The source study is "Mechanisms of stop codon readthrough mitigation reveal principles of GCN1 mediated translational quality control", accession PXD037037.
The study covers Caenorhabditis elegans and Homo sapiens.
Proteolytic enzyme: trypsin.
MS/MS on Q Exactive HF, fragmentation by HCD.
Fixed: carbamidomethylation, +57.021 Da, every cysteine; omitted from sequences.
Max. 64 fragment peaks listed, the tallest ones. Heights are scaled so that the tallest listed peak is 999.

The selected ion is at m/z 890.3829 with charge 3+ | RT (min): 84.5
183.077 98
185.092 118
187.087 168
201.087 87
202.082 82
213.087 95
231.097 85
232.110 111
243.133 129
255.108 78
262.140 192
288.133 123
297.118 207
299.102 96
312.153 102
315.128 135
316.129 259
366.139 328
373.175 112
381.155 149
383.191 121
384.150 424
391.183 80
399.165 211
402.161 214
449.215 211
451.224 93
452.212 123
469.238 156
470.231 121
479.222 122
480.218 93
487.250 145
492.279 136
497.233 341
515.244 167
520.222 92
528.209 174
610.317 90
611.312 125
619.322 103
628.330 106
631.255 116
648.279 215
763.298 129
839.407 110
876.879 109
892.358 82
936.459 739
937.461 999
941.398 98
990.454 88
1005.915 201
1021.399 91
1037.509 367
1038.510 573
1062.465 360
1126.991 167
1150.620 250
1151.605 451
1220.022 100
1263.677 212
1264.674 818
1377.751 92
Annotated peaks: 187.087 = y3-H2O 2+, 213.087 = b2-H2O, 231.097 = b2, 262.140 = y2, 316.129 = y5-NH3 2+, 373.175 = y3-H2O, 391.183 = y3, 399.165 = b3-H2O, 520.222 = y4, 528.209 = b4-H2O, 631.255 = y5-NH3, 648.279 = y5, 763.298 = y6, 876.879 = y14 2+, 892.358 = y7, 941.398 = y15 2+, 1005.915 = y16 2+, 1021.399 = y8, 1062.465 = y17 2+, 1126.991 = y18 2+, 1220.022 = y19 2+
Match: ETWELEEFREGIEEEDQEEDK
Probability: 0.99
Could also be: none found
Elemental formula: C113H165N27O48; Theoretical neutral mass: 2668.1300 Da; Protein: Ribosomal biogenesis protein LAS1L (LAS1L, Q9Y4W2); Location: 195-215; Species: Homo sapiens; Precursor neutral mass: 2668.127 Da